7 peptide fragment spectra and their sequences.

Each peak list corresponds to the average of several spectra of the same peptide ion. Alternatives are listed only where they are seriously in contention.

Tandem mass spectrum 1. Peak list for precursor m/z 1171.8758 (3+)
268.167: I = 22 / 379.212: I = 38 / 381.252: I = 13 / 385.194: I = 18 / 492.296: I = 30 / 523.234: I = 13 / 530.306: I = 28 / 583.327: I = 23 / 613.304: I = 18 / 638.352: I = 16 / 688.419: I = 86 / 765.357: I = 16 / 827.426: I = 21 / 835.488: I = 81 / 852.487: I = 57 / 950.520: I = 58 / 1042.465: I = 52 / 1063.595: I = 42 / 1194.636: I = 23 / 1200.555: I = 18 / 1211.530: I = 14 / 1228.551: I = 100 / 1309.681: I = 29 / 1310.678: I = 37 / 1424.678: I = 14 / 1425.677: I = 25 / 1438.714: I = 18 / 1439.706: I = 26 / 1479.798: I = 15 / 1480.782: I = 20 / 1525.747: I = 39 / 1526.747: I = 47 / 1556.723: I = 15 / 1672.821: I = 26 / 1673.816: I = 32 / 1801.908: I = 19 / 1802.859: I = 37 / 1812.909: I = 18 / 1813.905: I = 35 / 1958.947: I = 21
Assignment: GQEHALEN(+0.98)YWPVMGVEFSEDMLDFPVLFGR, probability 0.99
Monoisotopic mass: 3512.6057 Da | Intensity explained: 58%
Fragment assignments: y3+ (379.212) | int PVMG (385.194) | y4+ (492.296) | b5+ (523.234) | int PVMGVE (613.304) | y6+ (688.419) | b7+ (765.357) | y7+ (835.488) | y8+ (950.520) | y9+ (1063.595) | y10+ (1194.636) | b10-H2O+ (1211.530) | y11+ (1309.681) | y11+ 13C (1310.678) | b12+ (1425.677) | y12+ (1438.714) | y12+ 13C (1439.706) | y13+ (1525.747) | y13+ 13C (1526.747) | b13+ (1556.723) | y14+ (1672.821) | y14+ 13C (1673.816)

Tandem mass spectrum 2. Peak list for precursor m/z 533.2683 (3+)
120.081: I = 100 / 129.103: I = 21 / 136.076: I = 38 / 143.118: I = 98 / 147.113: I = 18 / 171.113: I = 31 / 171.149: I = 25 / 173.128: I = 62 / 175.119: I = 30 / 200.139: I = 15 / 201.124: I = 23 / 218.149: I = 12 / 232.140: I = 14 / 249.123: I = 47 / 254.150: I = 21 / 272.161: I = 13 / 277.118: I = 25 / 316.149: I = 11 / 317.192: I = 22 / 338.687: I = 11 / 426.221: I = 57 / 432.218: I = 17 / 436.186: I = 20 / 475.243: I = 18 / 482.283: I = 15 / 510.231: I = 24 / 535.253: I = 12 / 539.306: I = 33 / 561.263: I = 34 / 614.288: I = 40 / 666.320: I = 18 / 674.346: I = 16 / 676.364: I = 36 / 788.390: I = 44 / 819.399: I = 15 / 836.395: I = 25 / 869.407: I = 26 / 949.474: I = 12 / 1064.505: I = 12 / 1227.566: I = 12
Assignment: GITVYDLC(+57.02)HIGHGR, probability 0.99
Monoisotopic mass: 1596.7831 Da | Intensity explained: 52% | Protein: Cysteine--tRNA ligase (cysS, P21888)
Fragment assignments: imm. Y (136.076) | a2+ (143.118) | b2+ (171.113) | int TV-CO (173.128) | y1+ (175.119) | int TV (201.124) | y2+ (232.140) | b3-H2O+ (254.150) | b3+ (272.161) | y6++ (338.687) | y4+ (426.221) | y8++ (475.243) | y5+ (539.306) | y10++ (614.288) | y6+ (676.364) | y7+ (836.395) | y8+ (949.474) | y9+ (1064.505) | y10+ (1227.566)

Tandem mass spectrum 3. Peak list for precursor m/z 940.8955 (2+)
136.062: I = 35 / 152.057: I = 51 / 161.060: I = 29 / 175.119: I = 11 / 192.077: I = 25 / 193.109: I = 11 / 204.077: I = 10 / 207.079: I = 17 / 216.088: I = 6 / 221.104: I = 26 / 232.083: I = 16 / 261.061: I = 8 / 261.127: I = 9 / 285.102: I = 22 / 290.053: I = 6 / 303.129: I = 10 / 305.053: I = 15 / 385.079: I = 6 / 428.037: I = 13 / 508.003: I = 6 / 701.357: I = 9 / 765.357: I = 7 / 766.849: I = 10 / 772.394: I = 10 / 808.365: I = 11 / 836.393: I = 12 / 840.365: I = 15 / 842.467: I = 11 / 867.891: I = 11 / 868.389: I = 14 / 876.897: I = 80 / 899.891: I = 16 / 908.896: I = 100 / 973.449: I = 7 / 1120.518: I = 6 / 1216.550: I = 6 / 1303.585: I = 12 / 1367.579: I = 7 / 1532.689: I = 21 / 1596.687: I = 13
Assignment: HM(+15.99)TQSC(+57.02)FHASEM(+15.99)NLR, probability 0.90
Monoisotopic mass: 1879.7764 Da | Intensity explained: 38%
Fragment assignments: y1+ (175.119) | b2-CH4SO+ (221.104) | b2+ (285.102) | y6-CH4SO+ (701.357) | y6+ (765.357) | y7-CH4SO+ (772.394) | y7+ (836.393) | prec-CH4SO++ (908.896) | y8+ (973.449) | y9+ (1120.518) | y10-CH4SO+ (1216.550) | y11-CH4SO+ (1303.585) | y11+ (1367.579) | y13-CH4SO+ (1532.689) | y13+ (1596.687)

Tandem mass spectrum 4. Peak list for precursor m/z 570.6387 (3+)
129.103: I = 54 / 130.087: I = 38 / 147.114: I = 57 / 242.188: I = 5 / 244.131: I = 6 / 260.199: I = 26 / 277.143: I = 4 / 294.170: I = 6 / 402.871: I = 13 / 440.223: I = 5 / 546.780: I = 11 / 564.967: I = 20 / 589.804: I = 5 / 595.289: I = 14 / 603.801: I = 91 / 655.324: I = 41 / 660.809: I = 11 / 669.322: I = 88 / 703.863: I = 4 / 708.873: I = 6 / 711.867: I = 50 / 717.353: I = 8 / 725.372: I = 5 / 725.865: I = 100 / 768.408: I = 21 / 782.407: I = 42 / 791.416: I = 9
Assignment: HRHRYEVNNMLLK, probability 0.99
Monoisotopic mass: 1708.8944 Da | Intensity explained: 79% | Protein: CTP synthase (pyrG, P0A7E5)
Fragment assignments: y1-H2O+ (129.103) | y1-NH3+ (130.087) | y1+ (147.114) | y2-H2O+ (242.188) | y2+ (260.199) | b2-NH3+ (277.143) | b2+ (294.170) | b6++ (440.223) | b8++ (546.780) | prec-NH3+++ (564.967) | b9-NH3++ (595.289) | b9++ (603.801) | b10-NH3++ (660.809) | b10++ (669.322) | y11++ (708.873) | b11-NH3++ (717.353) | b11++ (725.865) | b12++ (782.407)

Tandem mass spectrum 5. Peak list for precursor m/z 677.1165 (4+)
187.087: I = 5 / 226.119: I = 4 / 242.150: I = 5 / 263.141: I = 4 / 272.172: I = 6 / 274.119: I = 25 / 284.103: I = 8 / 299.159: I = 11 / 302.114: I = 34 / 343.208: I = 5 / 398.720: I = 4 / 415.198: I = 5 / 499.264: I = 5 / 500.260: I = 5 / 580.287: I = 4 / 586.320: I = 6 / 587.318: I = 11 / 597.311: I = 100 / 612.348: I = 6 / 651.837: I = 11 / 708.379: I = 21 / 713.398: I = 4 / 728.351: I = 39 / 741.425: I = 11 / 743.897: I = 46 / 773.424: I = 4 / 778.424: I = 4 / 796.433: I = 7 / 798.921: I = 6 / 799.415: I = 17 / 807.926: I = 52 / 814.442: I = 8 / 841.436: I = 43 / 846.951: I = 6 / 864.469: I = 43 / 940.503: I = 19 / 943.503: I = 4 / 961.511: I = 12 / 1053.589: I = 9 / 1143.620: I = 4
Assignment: GNKGAALTTFISLAGSYLVLMPNNPR, probability 0.90
Monoisotopic mass: 2704.4371 Da | Intensity explained: 63% | Protein: Ribonuclease E (rne, P21513)
Fragment assignments: int LAG (242.150) | y2+ (272.172) | y5++ (299.159) | b9-H2O++ (398.720) | b6+ (499.264) | y4+ (500.260) | y5-NH3+ (580.287) | y5+ (597.311) | b7+ (612.348) | b8+ (713.398) | y6+ (728.351) | b9-H2O+ (796.433) | y15-NH3++ (807.926) | b9+ (814.442) | y7+ (841.436) | y16-NH3++ (864.469) | y8+ (940.503) | b10-H2O+ (943.503) | b10+ (961.511) | y9+ (1053.589) | b12-H2O+ (1143.620)

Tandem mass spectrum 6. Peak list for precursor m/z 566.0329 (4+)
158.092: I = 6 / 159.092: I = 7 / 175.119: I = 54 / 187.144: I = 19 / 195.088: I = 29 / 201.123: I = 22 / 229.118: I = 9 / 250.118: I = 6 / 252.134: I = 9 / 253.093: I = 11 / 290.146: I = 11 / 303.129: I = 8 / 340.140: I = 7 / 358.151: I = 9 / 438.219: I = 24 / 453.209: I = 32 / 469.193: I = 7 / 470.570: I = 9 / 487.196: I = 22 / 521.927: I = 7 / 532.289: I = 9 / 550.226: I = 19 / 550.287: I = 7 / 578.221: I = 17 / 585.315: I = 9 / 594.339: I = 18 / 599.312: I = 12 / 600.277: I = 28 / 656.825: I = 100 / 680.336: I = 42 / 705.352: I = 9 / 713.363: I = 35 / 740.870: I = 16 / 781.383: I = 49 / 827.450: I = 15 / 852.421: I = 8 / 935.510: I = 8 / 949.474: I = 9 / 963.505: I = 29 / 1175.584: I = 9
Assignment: HGYELLIHPHDPATINYDR, probability 0.99
Monoisotopic mass: 2260.1025 Da | Intensity explained: 76%
Fragment assignments: y1-NH3+ (158.092) | y1+ (175.119) | b2+ (195.088) | int HD (253.093) | y2+ (290.146) | b3-H2O+ (340.140) | b3+ (358.151) | b11+++ (438.219) | y3+ (453.209) | b12+++ (470.570) | b4+ (487.196) | y4-NH3+ (550.226) | b10++ (599.312) | b5+ (600.277) | b11++ (656.825) | y5+ (680.336) | b12++ (705.352) | b6+ (713.363) | b13++ (740.870) | y6+ (781.383) | y7+ (852.421) | a8+ (935.510) | y8+ (949.474) | b8+ (963.505)

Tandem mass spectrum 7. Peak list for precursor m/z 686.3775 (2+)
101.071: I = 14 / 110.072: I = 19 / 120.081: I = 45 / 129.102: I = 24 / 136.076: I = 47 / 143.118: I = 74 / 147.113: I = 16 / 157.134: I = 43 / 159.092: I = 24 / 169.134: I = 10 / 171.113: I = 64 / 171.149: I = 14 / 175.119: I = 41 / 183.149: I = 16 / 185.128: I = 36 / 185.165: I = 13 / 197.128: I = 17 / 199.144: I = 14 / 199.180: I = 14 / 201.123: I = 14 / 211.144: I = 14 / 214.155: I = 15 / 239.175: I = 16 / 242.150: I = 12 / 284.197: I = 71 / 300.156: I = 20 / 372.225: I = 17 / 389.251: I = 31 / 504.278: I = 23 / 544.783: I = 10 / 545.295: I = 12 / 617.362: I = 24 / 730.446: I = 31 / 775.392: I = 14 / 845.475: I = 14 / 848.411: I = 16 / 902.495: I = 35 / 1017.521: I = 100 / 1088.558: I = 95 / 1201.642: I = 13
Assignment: GIIAN(+0.98)GDLLDTLR, probability 0.99
Monoisotopic mass: 1370.7405 Da | Intensity explained: 65% | Protein: Phosphoenolpyruvate carboxylase (ppc, P00864)
Fragment assignments: a2+ (143.118) | int IA-CO (157.134) | b2+ (171.113) | y1+ (175.119) | int IA (185.128) | b3+ (284.197) | int IAN(+0.98) (300.156) | y3-NH3+ (372.225) | y3+ (389.251) | y4+ (504.278) | y10++ (544.783) | y5+ (617.362) | y6+ (730.446) | y7+ (845.475) | y8+ (902.495) | y9+ (1017.521) | y10+ (1088.558) | y11+ (1201.642)

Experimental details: Species of origin: Escherichia coli. These are HCD spectra.